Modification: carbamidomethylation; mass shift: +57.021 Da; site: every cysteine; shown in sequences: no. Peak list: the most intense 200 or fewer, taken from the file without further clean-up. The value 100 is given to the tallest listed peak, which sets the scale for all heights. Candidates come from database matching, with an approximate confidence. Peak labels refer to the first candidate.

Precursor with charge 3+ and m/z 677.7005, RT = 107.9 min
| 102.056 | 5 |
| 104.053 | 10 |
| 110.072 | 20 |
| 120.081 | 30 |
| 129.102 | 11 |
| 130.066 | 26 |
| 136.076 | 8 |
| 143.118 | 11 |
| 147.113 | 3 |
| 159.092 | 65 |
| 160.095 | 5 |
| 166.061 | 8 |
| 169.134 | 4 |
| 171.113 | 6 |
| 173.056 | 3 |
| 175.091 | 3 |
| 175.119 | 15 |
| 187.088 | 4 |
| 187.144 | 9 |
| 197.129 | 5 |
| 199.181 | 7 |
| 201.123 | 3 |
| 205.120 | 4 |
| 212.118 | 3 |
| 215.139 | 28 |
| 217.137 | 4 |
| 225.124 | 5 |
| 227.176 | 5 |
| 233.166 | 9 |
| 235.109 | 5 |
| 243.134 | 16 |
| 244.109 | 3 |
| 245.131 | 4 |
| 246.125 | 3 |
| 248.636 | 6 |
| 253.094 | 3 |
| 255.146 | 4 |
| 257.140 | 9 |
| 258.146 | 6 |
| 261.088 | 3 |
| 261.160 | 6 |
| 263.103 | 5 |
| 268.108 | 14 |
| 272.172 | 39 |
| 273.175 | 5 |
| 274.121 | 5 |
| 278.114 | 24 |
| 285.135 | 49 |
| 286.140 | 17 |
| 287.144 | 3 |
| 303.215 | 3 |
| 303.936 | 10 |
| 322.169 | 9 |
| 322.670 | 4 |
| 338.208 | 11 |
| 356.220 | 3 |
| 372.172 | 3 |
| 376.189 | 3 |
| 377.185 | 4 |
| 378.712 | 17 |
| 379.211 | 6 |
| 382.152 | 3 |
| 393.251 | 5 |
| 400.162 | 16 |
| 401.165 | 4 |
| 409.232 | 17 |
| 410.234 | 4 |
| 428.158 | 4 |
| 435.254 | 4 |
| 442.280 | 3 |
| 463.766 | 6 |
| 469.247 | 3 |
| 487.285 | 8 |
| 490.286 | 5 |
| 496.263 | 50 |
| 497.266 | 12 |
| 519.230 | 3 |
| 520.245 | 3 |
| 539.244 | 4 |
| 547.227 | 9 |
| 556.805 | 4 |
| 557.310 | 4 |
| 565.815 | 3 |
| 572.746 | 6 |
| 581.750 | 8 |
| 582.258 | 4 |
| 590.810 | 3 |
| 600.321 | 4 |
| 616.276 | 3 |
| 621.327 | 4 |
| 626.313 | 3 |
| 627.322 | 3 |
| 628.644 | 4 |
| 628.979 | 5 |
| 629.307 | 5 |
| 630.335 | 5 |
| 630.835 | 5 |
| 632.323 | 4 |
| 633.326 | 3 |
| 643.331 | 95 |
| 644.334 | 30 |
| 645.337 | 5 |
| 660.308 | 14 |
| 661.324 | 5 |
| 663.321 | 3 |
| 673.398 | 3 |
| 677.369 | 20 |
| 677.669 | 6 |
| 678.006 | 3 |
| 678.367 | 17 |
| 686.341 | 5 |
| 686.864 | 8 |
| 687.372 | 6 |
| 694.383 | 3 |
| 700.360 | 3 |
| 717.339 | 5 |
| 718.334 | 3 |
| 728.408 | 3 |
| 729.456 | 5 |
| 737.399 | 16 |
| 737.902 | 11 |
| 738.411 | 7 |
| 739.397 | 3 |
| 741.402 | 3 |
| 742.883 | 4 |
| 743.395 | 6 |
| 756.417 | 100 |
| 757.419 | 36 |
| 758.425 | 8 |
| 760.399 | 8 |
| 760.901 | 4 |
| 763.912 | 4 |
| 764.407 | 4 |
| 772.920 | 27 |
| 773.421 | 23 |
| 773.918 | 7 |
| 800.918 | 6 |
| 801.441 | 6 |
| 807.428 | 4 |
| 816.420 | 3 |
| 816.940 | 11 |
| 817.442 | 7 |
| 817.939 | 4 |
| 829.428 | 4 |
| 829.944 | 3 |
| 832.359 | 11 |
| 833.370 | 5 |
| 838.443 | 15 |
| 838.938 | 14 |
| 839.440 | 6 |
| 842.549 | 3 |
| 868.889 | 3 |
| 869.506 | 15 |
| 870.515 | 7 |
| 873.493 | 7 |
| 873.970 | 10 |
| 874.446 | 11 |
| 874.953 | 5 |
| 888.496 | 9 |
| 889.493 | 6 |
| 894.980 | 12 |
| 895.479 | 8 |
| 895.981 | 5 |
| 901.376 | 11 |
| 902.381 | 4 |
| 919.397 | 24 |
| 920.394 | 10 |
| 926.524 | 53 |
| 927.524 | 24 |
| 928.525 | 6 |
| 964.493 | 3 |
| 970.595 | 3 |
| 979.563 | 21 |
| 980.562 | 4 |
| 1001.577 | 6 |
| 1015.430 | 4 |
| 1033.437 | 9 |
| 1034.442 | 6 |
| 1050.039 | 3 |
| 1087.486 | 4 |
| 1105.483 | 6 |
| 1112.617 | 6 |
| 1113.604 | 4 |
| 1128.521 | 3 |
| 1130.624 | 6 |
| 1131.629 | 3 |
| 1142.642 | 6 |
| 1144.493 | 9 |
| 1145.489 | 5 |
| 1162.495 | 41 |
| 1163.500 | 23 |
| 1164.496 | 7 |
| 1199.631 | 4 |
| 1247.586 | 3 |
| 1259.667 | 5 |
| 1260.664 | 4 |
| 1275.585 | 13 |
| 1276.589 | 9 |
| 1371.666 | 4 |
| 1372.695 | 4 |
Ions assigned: y1 at 175.119, y2 at 303.215, y5 at 673.398, y7 at 888.496, y8 at 1001.577, y9 at 1130.624, y9 2+ at 565.815, y10 at 1259.667, y10 2+ at 630.335, y11 2+ at 686.864, y12 2+ at 737.399, y13 2+ at 772.920, y14 2+ at 838.443, y15 2+ at 894.980, b2 at 243.134, b3 at 356.220, y9-H2O at 1112.617, y9-NH3 at 1113.604, y9-H2O 2+ at 556.805, y10-H2O 2+ at 621.327, y12-H2O 2+ at 728.408, y13-H2O 2+ at 763.912, y14-H2O 2+ at 829.428, y14-NH3 2+ at 829.944, b2-H2O at 225.124, b3-H2O at 338.208, b4-H2O at 469.247, a1 at 102.056, a2 at 215.139, imm(M) at 104.053, y9-H2O 2+ iso1 at 557.310, y10 2+ iso1 at 630.835, y12 2+ iso1 at 737.902, y13-H2O 2+ iso1 at 764.407, y13 2+ iso1 at 773.421, y13 2+ iso2 at 773.918, y14 2+ iso1 at 838.938, y14 2+ iso2 at 839.440, y7 iso1 at 889.493, y15 2+ iso1 at 895.479, y15 2+ iso2 at 895.981, y9 iso1 at 1131.629, y10 iso1 at 1260.664
Best match: ELLMATLEELSQEQLKR 99%
Modifications: none
Calculated monoisotopic mass: 2030.0718 Da
Precursor mass error: +3.9 ppm
Explained intensity: 18%
Cleavages seen: 12 of 16
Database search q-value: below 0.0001
Protein: NACHT, LRR and PYD domains-containing protein 6 (Nlrp6, Q91WS2)
Residues: 17-33
Protein's organism: Mus musculus
Measured neutral mass: 2030.080 Da
Order not shown by the fragments: E1-L2, S11-Q12, E13-L15
Further peaks fit a co-eluting peptide: FHDFLGDSWGILFSHPR [z=3] - y2 at 272.172, b2 at 285.135, b3 at 400.162, y3 at 409.232, y4 at 496.263, y5 at 643.331, b6 at 717.339, y6 at 756.417, b7 at 832.359, y7 at 869.506, b8 at 919.397, y8 at 926.524, b9 at 1105.483, b10 at 1162.495, y10 at 1199.631, b11 at 1275.585

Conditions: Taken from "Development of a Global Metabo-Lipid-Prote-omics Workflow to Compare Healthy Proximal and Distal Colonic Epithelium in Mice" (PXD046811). organism=Mus musculus. Recorded for this sample: genotype: wild type; health: healthy. The proteins had been digested by trypsin. Peptides were fragmented with HCD and the spectra were recorded on Q Exactive HF-X.